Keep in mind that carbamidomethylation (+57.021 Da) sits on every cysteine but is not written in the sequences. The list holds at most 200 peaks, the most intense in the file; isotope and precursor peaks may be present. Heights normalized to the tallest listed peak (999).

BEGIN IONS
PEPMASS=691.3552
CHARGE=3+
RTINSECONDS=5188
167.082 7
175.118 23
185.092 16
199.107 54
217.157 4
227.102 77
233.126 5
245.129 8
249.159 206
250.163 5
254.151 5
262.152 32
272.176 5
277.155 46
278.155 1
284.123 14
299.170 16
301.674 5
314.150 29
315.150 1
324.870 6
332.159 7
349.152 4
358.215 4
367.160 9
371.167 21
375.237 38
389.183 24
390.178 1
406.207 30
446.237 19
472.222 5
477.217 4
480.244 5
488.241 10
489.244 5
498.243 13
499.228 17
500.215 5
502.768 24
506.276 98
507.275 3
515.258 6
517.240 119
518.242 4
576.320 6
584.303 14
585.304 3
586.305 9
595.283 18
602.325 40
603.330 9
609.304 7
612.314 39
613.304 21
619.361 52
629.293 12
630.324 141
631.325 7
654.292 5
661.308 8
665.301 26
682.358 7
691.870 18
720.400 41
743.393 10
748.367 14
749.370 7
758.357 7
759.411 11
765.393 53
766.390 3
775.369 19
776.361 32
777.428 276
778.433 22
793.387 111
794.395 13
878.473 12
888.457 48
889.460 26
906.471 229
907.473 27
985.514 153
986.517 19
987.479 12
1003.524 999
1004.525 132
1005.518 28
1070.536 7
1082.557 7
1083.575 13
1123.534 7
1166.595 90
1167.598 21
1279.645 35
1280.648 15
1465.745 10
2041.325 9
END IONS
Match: LYPSFGQLYPEGTLMLSR (prob. 99%)
PTMs: none; Elemental formula: C96H146N22O27S; Theoretical neutral mass: 2071.0448 Da; Precursor mass error: -0.5 ppm; Matched intensity: 85%; Cleavages seen: 12 of 17; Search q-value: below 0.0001; Protein's organism: Sordaria macrospora; Neutral mass: 2071.044 Da
Ion assignments: 167.082 PS-H2O internal; 175.118 y1; 185.092 PS internal; 199.107 PE-CO internal; 227.102 PE internal; 249.159 a2; 250.163 a2 13C; 262.152 y2; 277.155 b2; 278.155 b2 13C; 284.123 PEG internal; 299.170 GQL internal; 301.674 y5-NH3++; 314.150 PSF-H2O internal; 315.150 PSF-H2O internal 13C; 332.159 PSF internal; 358.215 LML internal; 375.237 y3; 389.183 PSFG internal; 446.237 FGQL internal; 506.276 y4; 507.275 y4 13C; 517.240 PSFGQ internal; 518.242 PSFGQ internal 13C; 619.361 y5; 629.293 PEGTLM internal; 630.324 PSFGQL internal; 631.325 PSFGQL internal 13C; 720.400 y6; 759.411 y7-H2O; 765.393 a7; 766.390 a7 13C; 775.369 b7-H2O; 776.361 b7-NH3; 777.428 y7; 778.433 y7 13C; 793.387 b7; 794.395 b7 13C; 878.473 a8; 888.457 b8-H2O; 889.460 b8-H2O 13C; 906.471 b8; 907.473 b8 13C; 985.514 y9-H2O; 986.517 y9-H2O 13C; 1003.524 y9; 1004.525 y9 13C; 1166.595 b10; 1167.598 b10 13C

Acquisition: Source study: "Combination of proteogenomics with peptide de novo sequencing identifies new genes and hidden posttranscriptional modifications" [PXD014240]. The sample comes from Sordaria macrospora. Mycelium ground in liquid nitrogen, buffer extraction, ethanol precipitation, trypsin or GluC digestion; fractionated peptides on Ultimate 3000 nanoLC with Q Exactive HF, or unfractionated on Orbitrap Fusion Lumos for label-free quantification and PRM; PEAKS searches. Experimental condition: strain: R19027 (wild type); genotype: wild type; genome: PRJNA391581; material: mycelium; time: 7 days; medium: BMM liquid medium; method: trypsin digestion, pH 8. Cleavage enzyme: trypsin.